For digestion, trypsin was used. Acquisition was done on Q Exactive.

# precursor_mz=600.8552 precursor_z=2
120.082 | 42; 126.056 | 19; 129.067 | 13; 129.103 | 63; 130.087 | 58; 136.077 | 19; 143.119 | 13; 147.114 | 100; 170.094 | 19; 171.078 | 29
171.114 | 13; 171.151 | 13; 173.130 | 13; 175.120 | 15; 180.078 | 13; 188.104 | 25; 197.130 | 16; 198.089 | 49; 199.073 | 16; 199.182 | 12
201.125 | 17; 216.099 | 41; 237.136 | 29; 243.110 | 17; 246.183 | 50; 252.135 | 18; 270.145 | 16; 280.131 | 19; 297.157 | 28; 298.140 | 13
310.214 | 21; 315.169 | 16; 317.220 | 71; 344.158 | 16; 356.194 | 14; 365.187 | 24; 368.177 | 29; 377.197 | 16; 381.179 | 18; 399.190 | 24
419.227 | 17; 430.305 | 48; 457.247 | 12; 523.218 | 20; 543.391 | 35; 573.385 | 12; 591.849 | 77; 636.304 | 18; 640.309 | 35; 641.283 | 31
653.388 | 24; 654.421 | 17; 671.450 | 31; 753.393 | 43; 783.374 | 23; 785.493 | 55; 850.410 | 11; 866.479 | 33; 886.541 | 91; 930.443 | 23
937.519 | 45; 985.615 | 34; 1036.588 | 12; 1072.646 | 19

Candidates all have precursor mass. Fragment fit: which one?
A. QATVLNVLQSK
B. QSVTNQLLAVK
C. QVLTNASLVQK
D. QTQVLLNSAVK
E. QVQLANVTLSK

B, sequence QSVTNQLLAVK. Matching the b and y ions to the spectrum gives 2 for A, 12 for B, 2 for C, 5 for D and 3 for E.

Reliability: 0.99
Peak labels: 147.114 y1 +K, 246.183 y2 +V, 317.220 y3 +A, 430.305 y4 +L, 543.391 y5 +L, 671.450 y6 +Q, 785.493 y7 +N, 886.541 y8 +T, 985.615 y9 +V, 1072.646 y10 +S, 216.099 b2 +QS, 315.169 b3 +V, 129.103 y1-H2O, 130.087 y1-NH3, 654.421 y6-NH3, 198.089 b2-H2O, 199.073 b2-NH3, 297.157 b3-H2O, 298.140 b3-NH3, 399.190 b4-NH3, 640.309 b6-H2O, 753.393 b7-H2O, 866.479 b8-H2O, 937.519 b9-H2O, 1036.588 b10-H2O, 188.104 a2, 591.849 p-H2O(2+), 143.119 int. AV-CO, 171.114 int. AV, 173.130 int. VT-CO, 201.125 int. VT, 243.110 int. NQ, 344.158 int. TNQ, 356.194 int. NQL, 457.247 int. TNQL